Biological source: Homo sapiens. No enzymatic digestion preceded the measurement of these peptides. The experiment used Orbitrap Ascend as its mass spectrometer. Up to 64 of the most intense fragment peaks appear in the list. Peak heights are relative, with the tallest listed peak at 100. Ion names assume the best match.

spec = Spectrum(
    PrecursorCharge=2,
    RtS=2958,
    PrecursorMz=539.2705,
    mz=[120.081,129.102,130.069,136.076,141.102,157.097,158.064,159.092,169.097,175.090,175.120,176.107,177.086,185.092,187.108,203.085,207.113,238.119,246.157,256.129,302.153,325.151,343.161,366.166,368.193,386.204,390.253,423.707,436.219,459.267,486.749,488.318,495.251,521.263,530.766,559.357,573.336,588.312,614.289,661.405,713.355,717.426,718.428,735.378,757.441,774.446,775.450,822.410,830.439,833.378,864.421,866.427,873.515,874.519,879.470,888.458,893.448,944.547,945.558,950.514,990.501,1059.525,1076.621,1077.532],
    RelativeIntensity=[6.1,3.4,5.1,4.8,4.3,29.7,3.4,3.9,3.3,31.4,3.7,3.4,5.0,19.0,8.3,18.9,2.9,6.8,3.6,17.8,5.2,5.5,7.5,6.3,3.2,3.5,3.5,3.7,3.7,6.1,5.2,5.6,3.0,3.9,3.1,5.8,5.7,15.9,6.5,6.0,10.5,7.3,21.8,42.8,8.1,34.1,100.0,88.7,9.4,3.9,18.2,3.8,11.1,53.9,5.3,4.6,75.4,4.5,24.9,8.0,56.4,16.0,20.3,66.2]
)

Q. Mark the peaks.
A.
ion	m/z
y7	822.410
y8	893.448
precursor	1077.532
y9	990.501
y6	735.378
a2	157.097
b2	185.092
b3	256.129
y5	588.312
b4	343.161
b3-H2O	238.119
imm F	120.081
y4	459.267
b4-H2O	325.151
y9-H2O++	486.749
y2	246.157
y6++	368.193

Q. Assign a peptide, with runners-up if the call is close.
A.
#1 SPASFENVRA, probability 99%

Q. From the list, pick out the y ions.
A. y2, y4, y5, y6, y7, y8 and y9.

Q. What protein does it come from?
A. Ras-related C3 botulinum toxin substrate 1 (RAC1, P63000), residues 86 to 95; it is shared, with other genes numbering 1.

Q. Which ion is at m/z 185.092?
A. m/z 185.092 is due to b2, that is, the first 2 residues (SP), charge 1+.

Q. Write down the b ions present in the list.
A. b2, b3 and b4.